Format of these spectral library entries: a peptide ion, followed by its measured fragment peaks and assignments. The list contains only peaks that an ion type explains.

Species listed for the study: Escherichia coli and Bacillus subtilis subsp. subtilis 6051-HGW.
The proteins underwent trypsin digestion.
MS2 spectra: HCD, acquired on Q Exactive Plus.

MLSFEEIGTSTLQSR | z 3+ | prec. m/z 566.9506
120.081  41 immonium F
159.076  5 internal-GT
175.118  8 y1
201.123  38 internal-LS
207.113  58 internal-SF-CO
217.137  100 a2
235.107  23 internal-SF
245.131  29 b2
259.093  21 internal-EE
262.150  12 y2
277.119  21 internal-FE
364.151  28 internal-SFE
390.211  29 y3
485.280  5 y4-H2O
493.194  26 internal-SFEE
503.293  42 y4
604.340  42 y5
691.376  37 y6
737.312  8 b6
792.419  9 y7
831.435  43 y8-H2O
849.436  43 y8
944.515  10 y9-H2O
1073.556  18 y10-H2O
Match probability: 0.99

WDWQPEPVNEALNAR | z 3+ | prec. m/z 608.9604
159.092  64 immonium W
169.133  44 internal-PV-CO
175.118  12 y1
197.128  12 internal-PV
199.107  24 internal-PE-CO
227.103  47 internal-PE
244.093  7 internal-NE
302.114  36 b2
311.173  10 internal-PVN
315.144  29 internal-WQ
324.156  11 internal-PEP
360.199  10 y3
473.279  42 y4
483.755  8 y9-NH3++
488.192  13 b3
492.266  25 y9++
544.320  69 y5
599.230  9 b4-NH3
616.250  47 b4
673.366  33 y6
770.380  9 y7-NH3
787.408  100 y7
842.347  9 b6
886.482  7 y8
966.505  23 y9-NH3
983.530  57 y9
Match probability: 0.99

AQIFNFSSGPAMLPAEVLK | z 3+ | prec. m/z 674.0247
141.102  8 internal-PA-CO
147.113  5 y1
155.081  4 internal-GP
169.097  13 internal-PA
183.076  14 b2-NH3
200.103  40 b2
226.119  4 internal-GPA
234.123  4 internal-FN-CO
260.196  7 y2
262.118  11 internal-FN
298.139  19 internal-PAE
313.186  13 b3
328.702  13 y6++
359.267  6 y3
375.203  6 internal-IFN
397.208  22 internal-PAEV
488.309  4 y4
510.292  13 internal-PAEVL
534.809  7 y10++
557.271  5 b5-NH3
559.345  4 y5
574.297  6 b5
656.397  100 y6
721.365  8 b6
769.481  28 y7
900.521  24 y8
935.427  4 b9-NH3
952.449  6 b9
971.557  11 y9
1068.611  11 y10
1120.537  6 b11
1125.630  6 y11
1212.664  5 y12
1299.697  4 y13
Match probability: 0.99

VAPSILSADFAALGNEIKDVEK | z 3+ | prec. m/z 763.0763
157.096  23 internal-PS-CO
167.081  23 internal-PS-H2O
171.112  12 b2
185.092  50 internal-PS
258.145  7 y2-H2O
274.103  7 internal-SAD
276.158  16 y2
280.166  43 internal-PSI-H2O
298.175  49 internal-PSI
375.226  7 y3
411.261  11 internal-PSIL
490.249  11 y4
618.344  9 y5
706.376  45 y20+++
717.380  7 y13++
774.902  11 y14++
810.425  29 y15++
853.932  100 y16++
910.476  78 y17++
967.018  40 y18++
974.509  8 y8
1010.532  33 y19++
1031.534  56 y9
1059.058  27 y20++
1144.622  23 y10
1215.655  25 y11
1286.689  10 y12
Match probability: 0.99